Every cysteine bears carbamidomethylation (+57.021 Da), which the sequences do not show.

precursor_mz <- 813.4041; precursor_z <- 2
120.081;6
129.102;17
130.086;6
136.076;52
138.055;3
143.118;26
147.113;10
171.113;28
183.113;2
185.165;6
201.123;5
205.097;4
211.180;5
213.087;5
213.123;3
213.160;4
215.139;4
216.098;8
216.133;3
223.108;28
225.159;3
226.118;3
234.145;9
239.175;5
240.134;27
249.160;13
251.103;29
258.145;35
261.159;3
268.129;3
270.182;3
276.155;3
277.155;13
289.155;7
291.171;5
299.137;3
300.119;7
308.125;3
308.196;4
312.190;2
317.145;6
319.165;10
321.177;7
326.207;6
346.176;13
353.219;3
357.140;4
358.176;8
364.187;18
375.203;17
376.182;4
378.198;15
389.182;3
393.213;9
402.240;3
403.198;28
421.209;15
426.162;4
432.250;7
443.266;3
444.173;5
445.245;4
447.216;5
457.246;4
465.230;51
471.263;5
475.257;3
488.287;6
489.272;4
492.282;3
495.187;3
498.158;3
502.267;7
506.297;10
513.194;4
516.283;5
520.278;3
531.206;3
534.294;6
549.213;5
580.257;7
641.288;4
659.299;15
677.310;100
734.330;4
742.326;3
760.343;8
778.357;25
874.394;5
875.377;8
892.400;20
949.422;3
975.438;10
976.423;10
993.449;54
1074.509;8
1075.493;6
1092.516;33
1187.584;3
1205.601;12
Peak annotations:
* 129.102 = y(1)-H2O
* 130.086 = y(1)-NH3
* 136.076 = immonium Y
* 143.118 = a(2)
* 147.113 = y(1)
* 171.113 = b(2)
* 183.113 = internal LS-H2O
* 185.165 = internal LV-CO
* 201.123 = internal LS
* 213.087 = internal PD
* 213.160 = internal LV
* 216.098 = internal TN
* 216.133 = y(2)-H2O
* 223.108 = internal SY-CO
* 234.145 = y(2)
* 240.134 = b(3)-H2O
* 249.160 = internal YL-CO
* 251.103 = internal SY
* 258.145 = b(3)
* 277.155 = internal YL
* 299.137 = internal TNT-H2O
* 300.119 = internal PDS
* 317.145 = internal TNT
* 321.177 = y(3)
* 346.176 = internal LSY-H2O
* 357.140 = internal PDSG
* 364.187 = internal LSY
* 378.198 = y(4)
* 393.213 = a(4)
* 403.198 = b(4)-H2O
* 421.209 = b(4)
* 444.173 = internal PDSGS
* 447.216 = y(5)-H2O
* 465.230 = y(5)
* 506.297 = a(5)
* 516.283 = b(5)-H2O
* 531.206 = internal PDSGSS
* 534.294 = b(5)
* 580.257 = y(6)
* 659.299 = y(7)-H2O
* 677.310 = y(7)
* 760.343 = y(8)-H2O
* 778.357 = y(8)
* 874.394 = y(9)-H2O
* 875.377 = y(9)-NH3
* 892.400 = y(9)
* 975.438 = y(10)-H2O
* 976.423 = y(10)-NH3
* 993.449 = y(10)
* 1074.509 = y(11)-H2O
* 1075.493 = y(11)-NH3
* 1092.516 = y(11)
* 1187.584 = y(12)-H2O
* 1205.601 = y(12)
Peptide call: GLSYLVTNTPDSGSSK
How sure: very high
PTMs: none | Precursor mass error: -0.5 ppm | Share of listed intensity explained: 81% | Source protein: DNA ligase (ligA, Q73MH0) | Observed mass: 1624.794 Da

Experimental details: The sample originates from Treponema denticola ATCC 35405. Conditions of this sample: strain: ATCC 35405. The digestion used trypsin. For these measurements the instrument was Q Exactive.